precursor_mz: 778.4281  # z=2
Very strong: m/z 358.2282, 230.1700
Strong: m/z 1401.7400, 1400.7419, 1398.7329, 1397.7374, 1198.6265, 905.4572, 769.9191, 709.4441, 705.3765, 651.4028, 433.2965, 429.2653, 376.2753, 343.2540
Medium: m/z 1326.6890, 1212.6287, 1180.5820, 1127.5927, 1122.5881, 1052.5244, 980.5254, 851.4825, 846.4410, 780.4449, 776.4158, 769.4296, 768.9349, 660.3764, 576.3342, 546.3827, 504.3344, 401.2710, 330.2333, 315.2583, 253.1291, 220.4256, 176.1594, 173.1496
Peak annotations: 376.2753 is y1; 504.3344 is y2; 651.4028 is y3; 780.4449 is y4; 851.4825 is y5; 980.5254 is y6; 1127.5927 is y7; 1198.6265 is y8; 358.2282 is b1; 429.2653 is b2; 576.3342 is b3; 705.3765 is b4; 776.4158 is b5; 905.4572 is b6; 1052.5244 is b7; 1180.5820 is b8; 330.2333 is a1; 401.2710 is a2; 769.4296 is p-H2O++; 769.9191 is p-NH3++; 230.1700 is whole tag
Suggested sequence: [+229.1629]-QAFEAEFQK[+229.1629]
Match confidence: 99%
Share of listed intensity explained: 63%
Cleavages seen: 8 of 8
Protein match: Methyl-accepting chemotaxis protein (E8L03_18995, A0ABX6NKY2)
Taxon: Oceanidesulfovibrio marinus
Precursor neutral mass: 1554.842 Da
Residues the ladder does not order: none

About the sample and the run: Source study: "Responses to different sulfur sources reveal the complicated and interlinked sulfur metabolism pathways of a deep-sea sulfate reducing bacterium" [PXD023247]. Sample source (organism): Oceanidesulfovibrio marinus. Conditions of this sample: run type: fraction series; strain: CS1; material: cells. The digest was prepared with trypsin. Acquired on Q Exactive Plus with HCD.